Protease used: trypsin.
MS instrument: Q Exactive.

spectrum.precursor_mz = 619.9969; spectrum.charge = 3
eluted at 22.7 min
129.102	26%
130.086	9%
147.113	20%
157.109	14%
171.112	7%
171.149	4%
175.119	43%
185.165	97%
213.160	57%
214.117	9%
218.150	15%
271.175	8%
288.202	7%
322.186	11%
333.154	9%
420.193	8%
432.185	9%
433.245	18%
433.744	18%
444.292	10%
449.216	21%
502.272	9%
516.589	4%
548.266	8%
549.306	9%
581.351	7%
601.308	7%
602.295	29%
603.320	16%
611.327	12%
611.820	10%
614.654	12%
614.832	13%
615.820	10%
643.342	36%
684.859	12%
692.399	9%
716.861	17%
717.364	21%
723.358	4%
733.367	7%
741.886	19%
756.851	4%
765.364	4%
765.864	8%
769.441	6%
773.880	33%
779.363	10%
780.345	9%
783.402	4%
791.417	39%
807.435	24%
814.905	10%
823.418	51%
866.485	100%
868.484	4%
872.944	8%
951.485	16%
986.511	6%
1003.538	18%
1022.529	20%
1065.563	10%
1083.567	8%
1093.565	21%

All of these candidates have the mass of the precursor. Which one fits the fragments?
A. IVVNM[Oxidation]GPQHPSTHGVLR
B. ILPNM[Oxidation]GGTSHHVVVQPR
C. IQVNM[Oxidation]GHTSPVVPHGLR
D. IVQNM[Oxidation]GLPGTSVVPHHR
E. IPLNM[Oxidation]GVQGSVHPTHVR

A

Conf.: 99%
What each peak is: y8 (866.485); a2 (185.165); b2 (213.160); y15^2+ (823.418); y1 (175.119); y15-64^2+ (791.417); y12^2+ (643.342); y14^2+ (773.880); y13^2+ isotope (717.364); y14-64^2+ (741.886); y9 (1003.538); y8^2+ (433.744); y13^2+ (716.861); y1-18 (157.109); y11^2+ (614.832); y13-64^2+ (684.859); y15-17^2+ (814.905); y4 (444.292); y9^2+ (502.272); internal VN (214.117); y16^2+ (872.944); y2-17 (271.175); y2 (288.202); y5 (581.351); y9-17 (986.511); y7 (769.441); y14-17^2+ (765.364)
Further peaks fit a co-eluting peptide: RPPLLDDSGAAK [z=2] - y1 (147.113); y2 (218.150); y6 (548.266); b7 (807.435); b9 (951.485); b10 (1022.529); y11 (1083.567); b11 (1093.565)